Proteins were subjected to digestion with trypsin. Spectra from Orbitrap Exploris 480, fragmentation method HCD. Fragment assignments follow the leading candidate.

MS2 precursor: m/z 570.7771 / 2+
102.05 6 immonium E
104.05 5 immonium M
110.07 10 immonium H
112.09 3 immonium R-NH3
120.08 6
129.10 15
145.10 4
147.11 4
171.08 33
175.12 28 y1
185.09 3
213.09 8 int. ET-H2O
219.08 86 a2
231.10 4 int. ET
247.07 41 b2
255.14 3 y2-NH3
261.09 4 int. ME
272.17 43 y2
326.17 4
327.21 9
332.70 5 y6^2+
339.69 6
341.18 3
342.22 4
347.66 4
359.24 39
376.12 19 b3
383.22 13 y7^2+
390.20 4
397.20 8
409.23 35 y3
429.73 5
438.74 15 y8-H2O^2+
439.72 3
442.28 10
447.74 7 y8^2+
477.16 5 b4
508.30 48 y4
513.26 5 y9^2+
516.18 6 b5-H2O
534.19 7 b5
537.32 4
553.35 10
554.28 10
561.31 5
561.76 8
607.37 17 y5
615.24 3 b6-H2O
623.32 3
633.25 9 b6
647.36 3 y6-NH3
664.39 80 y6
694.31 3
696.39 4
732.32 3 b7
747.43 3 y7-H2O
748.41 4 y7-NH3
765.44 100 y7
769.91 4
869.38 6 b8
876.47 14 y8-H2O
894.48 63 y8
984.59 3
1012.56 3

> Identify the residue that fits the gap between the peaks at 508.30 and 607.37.
Measured gap 99.07 versus residue mass 99.07: a match to valine (V).

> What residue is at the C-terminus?
Arginine, written R.

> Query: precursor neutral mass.
Subtract 1.00728 from the m/z and multiply the result by 2: 1139.540 Da.

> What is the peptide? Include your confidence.
1. DMETGVVHPR (high, 99%)

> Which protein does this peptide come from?
Serine/threonine protein kinase (Amuc_1994, B2UP34), residues 60 to 69.